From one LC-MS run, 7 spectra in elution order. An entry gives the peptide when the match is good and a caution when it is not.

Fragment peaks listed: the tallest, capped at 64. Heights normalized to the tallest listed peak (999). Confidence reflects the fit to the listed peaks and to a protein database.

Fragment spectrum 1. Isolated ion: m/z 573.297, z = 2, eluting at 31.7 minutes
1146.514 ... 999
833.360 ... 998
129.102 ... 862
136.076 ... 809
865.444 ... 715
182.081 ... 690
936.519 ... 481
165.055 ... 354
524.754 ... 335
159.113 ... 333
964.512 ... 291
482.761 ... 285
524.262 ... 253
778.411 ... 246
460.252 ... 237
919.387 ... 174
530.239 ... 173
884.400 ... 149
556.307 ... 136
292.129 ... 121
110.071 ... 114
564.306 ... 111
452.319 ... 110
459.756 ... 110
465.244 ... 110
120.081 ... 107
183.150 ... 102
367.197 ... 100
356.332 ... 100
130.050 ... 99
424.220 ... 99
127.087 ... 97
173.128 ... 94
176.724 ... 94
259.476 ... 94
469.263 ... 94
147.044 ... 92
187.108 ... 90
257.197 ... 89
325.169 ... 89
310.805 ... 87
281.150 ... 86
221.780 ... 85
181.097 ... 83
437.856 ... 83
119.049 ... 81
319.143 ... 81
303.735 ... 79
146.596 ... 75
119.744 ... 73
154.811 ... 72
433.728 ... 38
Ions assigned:
182.081: y1 +Y
281.150: y2 +V
257.197: b2 +KK
778.411: b6
865.444: b7 +S
964.512: b8 +V
482.761: b8²⁺
424.220: b7-H2O²⁺
936.519: a8
136.076: imm Y
Leading candidate: KKETYQSVY (probable)

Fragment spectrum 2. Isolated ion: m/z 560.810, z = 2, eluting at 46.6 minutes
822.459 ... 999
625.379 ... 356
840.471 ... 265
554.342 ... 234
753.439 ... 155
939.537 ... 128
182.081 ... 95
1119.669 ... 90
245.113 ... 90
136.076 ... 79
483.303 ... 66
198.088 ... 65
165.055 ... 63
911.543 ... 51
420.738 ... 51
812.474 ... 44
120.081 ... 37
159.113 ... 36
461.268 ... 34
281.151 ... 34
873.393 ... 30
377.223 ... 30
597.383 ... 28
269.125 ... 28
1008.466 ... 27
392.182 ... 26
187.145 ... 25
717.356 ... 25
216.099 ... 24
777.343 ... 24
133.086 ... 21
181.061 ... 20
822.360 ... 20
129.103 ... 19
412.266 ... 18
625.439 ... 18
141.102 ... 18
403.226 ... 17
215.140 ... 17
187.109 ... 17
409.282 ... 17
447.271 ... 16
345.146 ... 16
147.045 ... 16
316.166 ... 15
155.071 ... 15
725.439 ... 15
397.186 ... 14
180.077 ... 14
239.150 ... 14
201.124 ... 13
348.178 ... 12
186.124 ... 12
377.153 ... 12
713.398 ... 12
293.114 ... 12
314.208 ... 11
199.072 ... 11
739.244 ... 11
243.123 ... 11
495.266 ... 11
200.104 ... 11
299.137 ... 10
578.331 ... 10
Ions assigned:
182.081: y1 +Y
281.151: y2 +V
625.379: b5
753.439: b6 +Q
377.223: b6²⁺
840.471: b7 +S
420.738: b7²⁺
939.537: b8 +V
495.266: b4-NH3
822.459: b7-H2O
461.268: b8-H2O²⁺
597.383: a5
725.439: a6
812.474: a7
911.543: a8
159.113: internal SV-CO
187.109: internal SV
198.088: internal QS-H2O
216.099: internal QS
136.076: imm Y
Leading candidate: LRNQLQSVY (probable)

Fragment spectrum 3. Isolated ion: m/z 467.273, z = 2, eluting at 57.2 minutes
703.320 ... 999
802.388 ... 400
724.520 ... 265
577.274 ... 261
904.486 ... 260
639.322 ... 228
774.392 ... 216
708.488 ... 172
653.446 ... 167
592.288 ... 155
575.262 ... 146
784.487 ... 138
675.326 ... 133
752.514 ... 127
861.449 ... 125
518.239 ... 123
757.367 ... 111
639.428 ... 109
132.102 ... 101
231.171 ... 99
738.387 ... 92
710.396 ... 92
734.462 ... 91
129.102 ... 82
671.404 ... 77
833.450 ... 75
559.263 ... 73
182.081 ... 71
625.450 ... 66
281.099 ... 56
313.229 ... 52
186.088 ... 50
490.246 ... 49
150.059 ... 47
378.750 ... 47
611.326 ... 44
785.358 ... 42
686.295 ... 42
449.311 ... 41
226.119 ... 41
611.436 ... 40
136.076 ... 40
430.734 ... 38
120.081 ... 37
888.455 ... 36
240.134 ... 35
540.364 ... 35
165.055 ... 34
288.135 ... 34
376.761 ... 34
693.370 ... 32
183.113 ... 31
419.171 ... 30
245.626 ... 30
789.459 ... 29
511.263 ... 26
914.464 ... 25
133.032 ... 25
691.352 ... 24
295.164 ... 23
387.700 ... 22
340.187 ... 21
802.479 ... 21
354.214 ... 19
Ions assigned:
150.059: y1 +M
281.099: y2 +M
540.364: b5
653.446: b6 +I
784.487: b7 +M
183.113: b2-NH3
625.450: a6
Leading candidate: AKRLAIMM (possible)

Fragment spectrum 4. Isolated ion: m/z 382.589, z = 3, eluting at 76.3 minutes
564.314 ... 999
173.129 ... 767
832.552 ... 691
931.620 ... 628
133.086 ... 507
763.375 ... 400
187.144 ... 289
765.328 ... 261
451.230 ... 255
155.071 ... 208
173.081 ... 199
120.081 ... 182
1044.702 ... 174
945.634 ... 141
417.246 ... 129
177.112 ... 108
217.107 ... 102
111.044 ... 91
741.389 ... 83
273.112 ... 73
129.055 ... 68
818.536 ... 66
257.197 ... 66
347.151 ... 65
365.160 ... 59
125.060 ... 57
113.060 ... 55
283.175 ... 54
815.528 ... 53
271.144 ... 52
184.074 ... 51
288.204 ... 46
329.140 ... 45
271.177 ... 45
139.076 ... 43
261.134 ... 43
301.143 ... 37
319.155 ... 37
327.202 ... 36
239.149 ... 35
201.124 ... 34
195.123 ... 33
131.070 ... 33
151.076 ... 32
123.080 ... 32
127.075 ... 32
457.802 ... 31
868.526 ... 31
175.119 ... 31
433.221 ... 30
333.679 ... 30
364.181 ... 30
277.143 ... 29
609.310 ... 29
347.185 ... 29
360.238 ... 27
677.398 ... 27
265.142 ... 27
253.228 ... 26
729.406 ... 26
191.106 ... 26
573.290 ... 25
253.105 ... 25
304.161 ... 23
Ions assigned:
288.204: y2 +RL
360.238: y5²⁺ +RKF
832.552: y6 +I
945.634: y7 +L
201.124: b2 +LS
271.177: y2-NH3
815.528: y6-NH3
173.129: a2
120.081: imm F
Leading candidate: LSLIRKFRL (likely)

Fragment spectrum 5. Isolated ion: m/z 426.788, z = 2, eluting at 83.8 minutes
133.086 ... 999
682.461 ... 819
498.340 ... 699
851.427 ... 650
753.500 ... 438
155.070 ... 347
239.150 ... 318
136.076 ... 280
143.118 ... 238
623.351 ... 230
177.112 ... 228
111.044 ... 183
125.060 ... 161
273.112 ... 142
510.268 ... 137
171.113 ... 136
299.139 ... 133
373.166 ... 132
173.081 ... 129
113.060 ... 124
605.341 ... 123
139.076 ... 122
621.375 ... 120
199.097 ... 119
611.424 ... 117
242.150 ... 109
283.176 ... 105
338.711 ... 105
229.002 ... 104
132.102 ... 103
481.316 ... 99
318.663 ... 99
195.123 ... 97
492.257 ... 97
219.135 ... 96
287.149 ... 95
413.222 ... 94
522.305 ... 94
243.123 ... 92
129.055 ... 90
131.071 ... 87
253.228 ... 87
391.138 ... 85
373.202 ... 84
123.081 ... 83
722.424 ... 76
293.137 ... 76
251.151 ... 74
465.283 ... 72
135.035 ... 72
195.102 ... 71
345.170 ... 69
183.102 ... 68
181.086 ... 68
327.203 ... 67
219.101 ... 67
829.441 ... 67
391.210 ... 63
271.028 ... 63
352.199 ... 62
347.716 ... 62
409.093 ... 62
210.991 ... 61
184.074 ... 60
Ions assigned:
132.102: y1 +L
498.340: y4 +PRL
611.424: y5 +I
682.461: y6 +A
753.500: y7 +A
171.113: b2 +VA
242.150: b3 +A
481.316: y4-NH3
143.118: a2
Leading candidate: VAAIPRLL (probable); else VAALLPRL (unlikely)
More than one sequence is compatible with the scan.

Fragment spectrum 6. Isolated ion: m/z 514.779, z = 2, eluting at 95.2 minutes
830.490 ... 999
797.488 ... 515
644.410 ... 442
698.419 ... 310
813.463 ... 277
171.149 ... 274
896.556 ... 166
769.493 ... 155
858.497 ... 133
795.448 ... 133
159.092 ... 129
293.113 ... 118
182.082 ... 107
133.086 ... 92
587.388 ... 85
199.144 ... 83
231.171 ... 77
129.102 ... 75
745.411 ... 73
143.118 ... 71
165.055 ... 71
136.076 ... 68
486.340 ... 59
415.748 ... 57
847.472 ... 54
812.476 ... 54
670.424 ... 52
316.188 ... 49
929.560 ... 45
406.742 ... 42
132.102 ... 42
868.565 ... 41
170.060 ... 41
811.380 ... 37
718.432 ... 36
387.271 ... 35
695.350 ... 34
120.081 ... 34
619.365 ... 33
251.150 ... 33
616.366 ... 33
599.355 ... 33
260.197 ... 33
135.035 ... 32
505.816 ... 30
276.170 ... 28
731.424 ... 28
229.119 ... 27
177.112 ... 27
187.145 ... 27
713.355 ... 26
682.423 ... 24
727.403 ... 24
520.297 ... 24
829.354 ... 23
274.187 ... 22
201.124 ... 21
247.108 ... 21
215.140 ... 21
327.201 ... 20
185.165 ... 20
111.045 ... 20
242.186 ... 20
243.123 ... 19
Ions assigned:
182.082: y1 +Y
276.170: b2 +FK
520.297: b4 +LM
619.365: b5 +V
718.432: b6 +V
847.472: b7 +E
293.113: y2-H2O
120.081: imm F
136.076: imm Y
Leading candidate: FKLMVVEY (likely)

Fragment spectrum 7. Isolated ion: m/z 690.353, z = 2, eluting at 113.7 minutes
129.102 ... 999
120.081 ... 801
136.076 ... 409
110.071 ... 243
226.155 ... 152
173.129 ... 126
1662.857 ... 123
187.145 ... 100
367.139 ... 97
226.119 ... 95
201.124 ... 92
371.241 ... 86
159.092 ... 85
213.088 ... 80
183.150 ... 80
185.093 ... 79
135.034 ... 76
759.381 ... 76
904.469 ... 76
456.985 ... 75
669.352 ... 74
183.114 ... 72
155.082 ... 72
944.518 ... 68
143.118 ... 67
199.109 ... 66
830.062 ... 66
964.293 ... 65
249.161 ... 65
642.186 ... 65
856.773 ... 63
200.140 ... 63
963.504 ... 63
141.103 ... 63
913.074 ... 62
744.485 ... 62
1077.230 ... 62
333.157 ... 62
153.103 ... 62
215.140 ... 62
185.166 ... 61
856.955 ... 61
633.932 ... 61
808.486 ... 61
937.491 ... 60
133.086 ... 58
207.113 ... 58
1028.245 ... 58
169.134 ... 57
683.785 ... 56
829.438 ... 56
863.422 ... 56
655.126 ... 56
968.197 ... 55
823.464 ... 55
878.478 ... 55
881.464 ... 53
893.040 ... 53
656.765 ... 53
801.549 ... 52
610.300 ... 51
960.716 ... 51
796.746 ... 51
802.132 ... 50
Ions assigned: -
Leading candidate: unknown

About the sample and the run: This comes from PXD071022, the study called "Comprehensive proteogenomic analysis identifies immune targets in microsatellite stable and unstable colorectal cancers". Organism: Homo sapiens. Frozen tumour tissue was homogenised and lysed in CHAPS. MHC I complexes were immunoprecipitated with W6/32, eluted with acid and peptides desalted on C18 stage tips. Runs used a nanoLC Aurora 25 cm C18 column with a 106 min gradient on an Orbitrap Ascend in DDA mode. Conditions of this sample: material: primary tumor tissue (colon); clinical group: colorectal adenocarcinoma; extract: HLA class I peptides (W6/32 immunoprecipitation). No protease digestion was performed before the peptides were measured. Acquired on Orbitrap Ascend.